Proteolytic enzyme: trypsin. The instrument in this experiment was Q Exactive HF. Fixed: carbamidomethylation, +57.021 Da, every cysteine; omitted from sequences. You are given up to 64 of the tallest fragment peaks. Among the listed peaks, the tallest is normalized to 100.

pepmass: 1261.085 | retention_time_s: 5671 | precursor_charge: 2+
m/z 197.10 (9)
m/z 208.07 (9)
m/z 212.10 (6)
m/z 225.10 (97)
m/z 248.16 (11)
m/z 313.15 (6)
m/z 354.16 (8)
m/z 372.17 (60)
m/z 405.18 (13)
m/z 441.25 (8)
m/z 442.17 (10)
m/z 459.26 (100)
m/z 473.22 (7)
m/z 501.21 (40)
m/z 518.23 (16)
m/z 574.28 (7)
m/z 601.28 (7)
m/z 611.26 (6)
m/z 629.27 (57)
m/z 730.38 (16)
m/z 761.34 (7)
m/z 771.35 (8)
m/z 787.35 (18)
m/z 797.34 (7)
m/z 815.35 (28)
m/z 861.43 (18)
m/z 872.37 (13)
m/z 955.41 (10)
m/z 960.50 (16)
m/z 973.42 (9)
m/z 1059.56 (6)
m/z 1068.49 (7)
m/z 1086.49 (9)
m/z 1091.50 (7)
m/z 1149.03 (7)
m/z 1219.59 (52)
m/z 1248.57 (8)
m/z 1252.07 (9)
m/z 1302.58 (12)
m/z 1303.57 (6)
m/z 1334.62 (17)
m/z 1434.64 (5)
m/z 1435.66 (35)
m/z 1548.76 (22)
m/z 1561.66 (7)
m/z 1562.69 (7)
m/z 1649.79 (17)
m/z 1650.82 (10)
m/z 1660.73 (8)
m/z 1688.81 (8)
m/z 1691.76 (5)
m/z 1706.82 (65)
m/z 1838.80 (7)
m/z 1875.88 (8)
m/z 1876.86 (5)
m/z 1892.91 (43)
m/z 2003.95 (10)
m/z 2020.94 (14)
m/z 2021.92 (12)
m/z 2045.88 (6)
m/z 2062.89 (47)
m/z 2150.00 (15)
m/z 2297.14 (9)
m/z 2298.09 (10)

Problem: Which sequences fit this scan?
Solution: SHFEQWGTLTDCVVMRDPNTK
Chance of being right: 0.99

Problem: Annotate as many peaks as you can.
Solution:
mz,ion
248.16,y2 +TK
459.26,y4 +PN
574.28,y5 +D
730.38,y6 +R
861.43,y7 +M
960.50,y8 +V
1059.56,y9 +V
1219.59,y10 +C
1334.62,y11 +D
1435.66,y12 +T
1548.76,y13 +L
1649.79,y14 +T
1706.82,y15 +G
1892.91,y16 +W
2020.94,y17 +Q
2150.00,y18 +E
1149.03,y19^2 +F
225.10,b2 +SH
372.17,b3 +F
501.21,b4 +E
629.27,b5 +Q
815.35,b6 +W
872.37,b7 +G
973.42,b8 +T
1086.49,b9 +L
1302.58,b11 +TD
1561.66,b13 +CV
1660.73,b14 +V
2062.89,b17 +MRD
441.25,y4-18
1688.81,y15-18
1875.88,y16-17
2003.95,y17-17
354.16,b3-18
611.26,b5-18
797.34,b6-18
955.41,b8-18
1068.49,b9-18
2045.88,b17-17
197.10,a2
473.22,a4
601.28,a5
787.35,a6
1252.07,precursor-18^2
212.10,PN internal
313.15,PNT internal
405.18,FEQ internal

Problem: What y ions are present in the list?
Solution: y2, y4, y5, y6, y7, y8, y9, y10, y11, y12, y13, y14, y15, y16, y17, y18 and y19.

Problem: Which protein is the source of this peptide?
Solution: Heterogeneous nuclear ribonucleoprotein A1 (HNRNPA1, P09651), residues 32 to 52 (not unique: other genes encoding it, 2).

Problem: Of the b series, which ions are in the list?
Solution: b2, b3, b4, b5, b6, b7, b8, b9, b11, b13, b14 and b17.